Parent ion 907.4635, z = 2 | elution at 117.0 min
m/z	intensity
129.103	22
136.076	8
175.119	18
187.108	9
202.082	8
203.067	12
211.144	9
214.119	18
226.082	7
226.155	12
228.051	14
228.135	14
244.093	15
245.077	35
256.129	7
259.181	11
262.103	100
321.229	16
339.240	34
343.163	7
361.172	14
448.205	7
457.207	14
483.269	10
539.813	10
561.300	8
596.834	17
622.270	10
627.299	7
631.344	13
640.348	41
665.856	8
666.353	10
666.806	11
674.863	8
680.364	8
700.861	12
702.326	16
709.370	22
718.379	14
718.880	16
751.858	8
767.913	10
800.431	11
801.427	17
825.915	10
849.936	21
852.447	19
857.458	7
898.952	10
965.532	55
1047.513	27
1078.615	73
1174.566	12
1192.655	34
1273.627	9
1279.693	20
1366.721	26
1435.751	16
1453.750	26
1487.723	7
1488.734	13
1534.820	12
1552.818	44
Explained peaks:
* 262.10 = y2 +NE
* 361.17 = y3 +V
* 448.21 = y4 +S
* 622.27 = y6 +SS
* 226.16 = b2 +KP
* 339.24 = b3 +I
* 680.36 = b6 +PED
* 852.45 = b8 +TA
* 965.53 = b9 +L
* 483.27 = b9(2+)
* 1078.62 = b10 +L
* 539.81 = b10(2+)
* 1192.66 = b11 +N
* 596.83 = b11(2+)
* 1279.69 = b12 +S
* 640.35 = b12(2+)
* 1366.72 = b13 +S
* 1453.75 = b14 +S
* 1552.82 = b15 +V
* 244.09 = y2-18
* 245.08 = y2-17
* 343.16 = y3-18
* 321.23 = b3-18
* 631.34 = b12-18(2+)
* 674.86 = b13-18(2+)
* 1435.75 = b14-18
* 718.38 = b14-18(2+)
* 1534.82 = b15-18
* 767.91 = b15-18(2+)
* 898.95 = parent-17(2+)
* 187.11 = int SV
* 202.08 = int NS
* 211.14 = int PI
* 214.12 = int VN
* 228.14 = int LN
* 627.30 = int PEDTAL
* 718.88 = b14-18(2+)+i
Peptide call: KPIPEDTALLNSSSVNE [99%]
Molecular formula: C77H128N20O30
Calculated mass: 1812.9105 Da
Mass error: +1.1 ppm
Source protein: LD36721p (Dmel\CG1275, Q9I7U1)
Protein's organism: Drosophila melanogaster
Observed mass: 1812.912 Da
Residues whose order the peaks leave open: K1-P2, P4-D6, T7-A8, N16-E17

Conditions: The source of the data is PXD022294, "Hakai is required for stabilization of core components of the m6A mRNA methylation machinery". The sample material stems from Drosophila melanogaster. The study asks how the E3 ubiquitin ligase Hakai contributes to the m6A mRNA methyltransferase complex in Drosophila S2R+ cells. Proteome analyses compared Hakai-depleted cells with lacZ dsRNA control cells using SILAC forward and reverse label swaps, and label-free proteomes were acquired for control knockdowns. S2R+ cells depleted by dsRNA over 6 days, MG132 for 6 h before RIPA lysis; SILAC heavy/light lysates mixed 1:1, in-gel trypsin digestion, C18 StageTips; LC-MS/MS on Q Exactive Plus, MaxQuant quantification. Experimental condition: strain: S2R+; material: cells; genotype: control knockdown (lacZ dsRNA). Cleaved with trypsin. Instrument: Q Exactive Plus, HCD.